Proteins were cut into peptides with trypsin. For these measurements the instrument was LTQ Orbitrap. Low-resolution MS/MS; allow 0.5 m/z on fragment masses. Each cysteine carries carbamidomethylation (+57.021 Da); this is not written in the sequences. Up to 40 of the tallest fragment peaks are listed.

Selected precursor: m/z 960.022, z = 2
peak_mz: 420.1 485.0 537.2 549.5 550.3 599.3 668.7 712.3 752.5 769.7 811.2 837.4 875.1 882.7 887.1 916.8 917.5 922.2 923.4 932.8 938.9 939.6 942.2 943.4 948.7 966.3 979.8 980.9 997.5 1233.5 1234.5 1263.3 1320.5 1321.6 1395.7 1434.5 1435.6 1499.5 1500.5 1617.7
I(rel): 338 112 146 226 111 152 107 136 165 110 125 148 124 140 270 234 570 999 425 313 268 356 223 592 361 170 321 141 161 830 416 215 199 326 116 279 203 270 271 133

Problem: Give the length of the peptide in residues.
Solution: 17 residues long.

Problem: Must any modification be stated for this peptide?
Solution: Yes. Mods: a heavy SILAC label on K17.

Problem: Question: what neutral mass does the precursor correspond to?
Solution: Neutral mass = 2 × (m/z − 1.00728) = 1918.029 Da.

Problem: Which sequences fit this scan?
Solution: {"INAWNSPTLPIYEPGLK(+6)": 0.99}

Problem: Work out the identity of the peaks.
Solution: 420.1 -> y4 | 485.0 -> b4 | 712.3 -> y6 | 811.2 -> y14^2 | 837.4 -> y15-H2O^2 | 922.2 -> y8 | 1233.5 -> y11 | 1234.5 -> y11+i | 1320.5 -> y12 | 1434.5 -> y13 | 1435.6 -> y13+i | 1499.5 -> b13 | 1500.5 -> b13+i

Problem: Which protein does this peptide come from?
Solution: UDP-glucose 6-dehydrogenase (Ugdh, O70475), residues 42 to 58.

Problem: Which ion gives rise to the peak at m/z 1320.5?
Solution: Assignment for m/z 1320.5: y12, i.e. the last 12 residues (SPTLPIYEPGLK), charge 1+.

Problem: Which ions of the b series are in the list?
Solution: b4 and b13.

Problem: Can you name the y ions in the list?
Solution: y4, y6, y8, y11, y12, y13 and y14.